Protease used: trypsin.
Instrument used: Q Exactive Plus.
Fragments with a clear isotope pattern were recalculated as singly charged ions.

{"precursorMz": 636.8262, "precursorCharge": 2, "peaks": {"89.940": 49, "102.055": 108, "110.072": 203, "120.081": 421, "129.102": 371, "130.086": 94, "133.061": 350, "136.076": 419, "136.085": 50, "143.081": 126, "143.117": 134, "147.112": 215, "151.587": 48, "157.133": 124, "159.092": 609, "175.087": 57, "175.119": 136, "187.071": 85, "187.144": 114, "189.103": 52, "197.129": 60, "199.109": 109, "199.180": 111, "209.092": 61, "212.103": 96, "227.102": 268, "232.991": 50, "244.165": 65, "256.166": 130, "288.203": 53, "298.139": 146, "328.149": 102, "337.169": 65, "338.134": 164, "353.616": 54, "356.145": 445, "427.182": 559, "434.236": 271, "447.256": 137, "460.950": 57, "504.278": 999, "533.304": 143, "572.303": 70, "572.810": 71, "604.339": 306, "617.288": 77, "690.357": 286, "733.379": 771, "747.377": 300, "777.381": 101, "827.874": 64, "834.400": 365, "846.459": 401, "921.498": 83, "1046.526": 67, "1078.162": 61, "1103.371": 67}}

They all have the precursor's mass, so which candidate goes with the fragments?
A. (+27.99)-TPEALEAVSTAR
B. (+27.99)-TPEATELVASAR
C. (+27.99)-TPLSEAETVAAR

A.

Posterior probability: 85%
Annotation: 175.119 = y1; 434.236 = y4; 533.304 = y5; 604.339 = y6; 733.379 = y7; 846.459 = y8; 572.303 = y11²⁺; 227.102 = b2; 356.145 = b3; 427.182 = b4; 209.092 = b2-H2O; 338.134 = b3-H2O; 102.055 = a1; 199.109 = a2; 328.149 = a3; 298.139 = internal PEA; 572.810 = y11²⁺+i